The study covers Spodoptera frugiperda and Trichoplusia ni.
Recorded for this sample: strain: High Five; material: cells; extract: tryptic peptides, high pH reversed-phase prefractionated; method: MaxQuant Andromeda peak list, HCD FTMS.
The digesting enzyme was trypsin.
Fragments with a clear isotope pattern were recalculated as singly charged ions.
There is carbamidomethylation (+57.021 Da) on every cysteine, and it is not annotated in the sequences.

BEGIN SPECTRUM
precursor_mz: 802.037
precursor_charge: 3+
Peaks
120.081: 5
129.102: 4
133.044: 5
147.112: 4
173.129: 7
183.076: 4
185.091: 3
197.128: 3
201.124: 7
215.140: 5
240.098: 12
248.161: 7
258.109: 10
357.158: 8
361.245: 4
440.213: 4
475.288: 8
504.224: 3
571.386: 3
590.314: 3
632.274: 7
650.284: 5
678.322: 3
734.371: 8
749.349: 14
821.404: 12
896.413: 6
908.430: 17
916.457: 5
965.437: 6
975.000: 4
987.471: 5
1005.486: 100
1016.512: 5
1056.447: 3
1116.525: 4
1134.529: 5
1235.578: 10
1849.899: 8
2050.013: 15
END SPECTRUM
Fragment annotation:
* 147.11 = y1 +K
* 475.29 = y5
* 590.31 = y6 +D
* 734.37 = y8 +GS
* 821.40 = y9 +S
* 908.43 = y10 +S
* 1005.49 = y11 +P
* 1134.53 = y12 +E
* 1235.58 = y13 +T
* 201.12 = b2 +VT
* 749.35 = b8
* 896.41 = b9 +F
* 1056.45 = b10 +C
* 129.10 = y1-H2O
* 987.47 = y11-H2O
* 1116.53 = y12-H2O
* 173.13 = a2
* 185.09 = PS internal
* 197.13 = LT-H2O internal
* 215.14 = LT internal
* 120.08 = F immonium
* 133.04 = C(cam) immonium
Putative peptide: VTGGEYAAFCLTEPSSGSDAGSIK
How sure: confident
Modified residues: only the fixed ones
Elemental formula: C102H158N26O39S
Matched intensity: 68%
Observed mass: 2403.089 Da
Order not shown by the fragments: V1-T2, G3-A8, G17-S18, A20-I23